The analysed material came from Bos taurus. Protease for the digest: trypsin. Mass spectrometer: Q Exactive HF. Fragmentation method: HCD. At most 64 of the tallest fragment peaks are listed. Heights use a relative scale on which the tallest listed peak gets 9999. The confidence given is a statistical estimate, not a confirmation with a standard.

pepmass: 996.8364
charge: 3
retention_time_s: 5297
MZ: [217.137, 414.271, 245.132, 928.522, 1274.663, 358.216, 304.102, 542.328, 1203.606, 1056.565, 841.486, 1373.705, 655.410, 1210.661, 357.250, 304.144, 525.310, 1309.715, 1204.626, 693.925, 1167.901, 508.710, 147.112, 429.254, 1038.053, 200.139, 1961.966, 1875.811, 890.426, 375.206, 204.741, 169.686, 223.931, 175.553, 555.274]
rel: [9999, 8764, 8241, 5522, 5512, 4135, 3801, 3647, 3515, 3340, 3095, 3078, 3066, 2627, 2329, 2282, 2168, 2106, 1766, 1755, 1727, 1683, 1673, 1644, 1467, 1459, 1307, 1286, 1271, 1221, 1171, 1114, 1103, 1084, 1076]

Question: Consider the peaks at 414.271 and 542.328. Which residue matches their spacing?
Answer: Subtraction gives 128.057, which matches the residue mass of glutamine (Q) (128.059).

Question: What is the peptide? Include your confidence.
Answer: MLLADQGQSWKEEVVAM(+15.99)QSWLQGPLK (0.99)

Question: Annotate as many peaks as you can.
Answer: 147.112 (y1) | 357.250 (y3) | 414.271 (y4) | 542.328 (y5) | 655.410 (y6) | 841.486 (y7) | 928.522 (y8) | 1056.565 (y9) | 1203.606 (y10) | 1274.663 (y11) | 1373.705 (y12) | 245.132 (b2) | 358.216 (b3) | 429.254 (b4) | 525.310 (y5-17) | 1210.661 (y11-64) | 1309.715 (y12-64) | 217.137 (a2)

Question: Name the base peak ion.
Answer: At m/z 217.137: a2, corresponding to the first 2 residues (ML), charge 1+, minus CO.